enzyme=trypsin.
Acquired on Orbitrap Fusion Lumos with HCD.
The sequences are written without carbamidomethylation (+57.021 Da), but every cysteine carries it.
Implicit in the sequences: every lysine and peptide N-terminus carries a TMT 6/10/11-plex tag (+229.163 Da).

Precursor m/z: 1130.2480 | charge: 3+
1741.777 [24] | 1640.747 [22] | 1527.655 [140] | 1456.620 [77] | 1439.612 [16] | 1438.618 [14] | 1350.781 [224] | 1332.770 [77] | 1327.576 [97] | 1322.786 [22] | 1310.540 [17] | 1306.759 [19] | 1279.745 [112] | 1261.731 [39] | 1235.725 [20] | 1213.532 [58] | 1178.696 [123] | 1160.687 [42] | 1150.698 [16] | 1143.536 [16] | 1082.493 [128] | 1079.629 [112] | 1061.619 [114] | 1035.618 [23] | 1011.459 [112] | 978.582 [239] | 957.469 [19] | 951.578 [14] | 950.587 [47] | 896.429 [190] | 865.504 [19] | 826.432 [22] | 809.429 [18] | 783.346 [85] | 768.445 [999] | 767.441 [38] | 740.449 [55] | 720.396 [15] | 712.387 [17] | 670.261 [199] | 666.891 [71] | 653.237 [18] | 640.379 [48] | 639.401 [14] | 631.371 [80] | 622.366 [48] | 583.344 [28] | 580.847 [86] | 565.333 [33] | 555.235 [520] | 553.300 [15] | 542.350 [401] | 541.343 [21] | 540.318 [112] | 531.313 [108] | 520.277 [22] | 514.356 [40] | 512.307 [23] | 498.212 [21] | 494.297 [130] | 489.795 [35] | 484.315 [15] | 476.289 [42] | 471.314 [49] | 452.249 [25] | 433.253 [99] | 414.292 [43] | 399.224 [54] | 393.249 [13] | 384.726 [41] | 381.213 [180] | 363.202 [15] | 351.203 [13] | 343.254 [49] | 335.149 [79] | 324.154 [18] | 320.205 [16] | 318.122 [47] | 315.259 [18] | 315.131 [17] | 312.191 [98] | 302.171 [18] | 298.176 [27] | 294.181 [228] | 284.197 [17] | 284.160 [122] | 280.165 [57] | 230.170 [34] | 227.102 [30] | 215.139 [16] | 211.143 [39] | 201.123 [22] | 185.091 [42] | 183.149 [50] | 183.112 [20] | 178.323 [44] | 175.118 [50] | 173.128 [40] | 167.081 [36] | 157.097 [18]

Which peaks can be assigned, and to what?
y_1 175.12
y_2 335.15
y_3 498.21
y_4 555.24
y_5 670.26
y_6 783.35
y_7 896.43
y_8 1011.46
y_9 1082.49
y_10 1213.53
y_11 1327.58
y_12 1456.62
y_13 1527.66
y_14 1640.75
y_15 1741.78
b_1 343.25
b_2 414.29
b_3 471.31
b_4 542.35
b_5 639.40
b_6 768.45
b_7 865.50
b_8 978.58
b_9 1079.63
b_10 1178.70
b_11 1279.75
b_12 1350.78
y_2-NH3 318.12
y_5-NH3 653.24
y_11-NH3 1310.54
y_12-H2O 1438.62
b_9-H2O 1061.62
b_10-H2O 1160.69
b_11-H2O 1261.73
b_12-H2O 1332.77
a_1 315.26
a_4 514.36
a_6 740.45
a_8 950.59
a_10 1150.70
a_12 1322.79
internal PS-CO 157.10
internal PS-H2O 167.08
internal TV-CO 173.13
internal TV-H2O 183.11
internal PL-CO 183.15
internal PS 185.09
internal TV 201.12
internal PL 211.14
internal LT 215.14
internal PE 227.10
internal PSL-H2O 280.17
internal TVT-H2O 284.16
internal PLT-H2O 294.18
internal PSL 298.18
internal TVT 302.17
internal PLT 312.19
internal AEN 315.13
internal PEP 324.15
internal PSLT 399.22
internal PLTVT 512.31
internal PLTVTA 583.34
whole tag 230.17
y_12-H2O isotope 1439.61

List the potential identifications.
IAGAPEPLTVTAPSLTIAENMADLIDGYCR - secure

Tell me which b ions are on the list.
b1, b2, b3, b4, b5, b6, b7, b8, b9, b10, b11 and b12.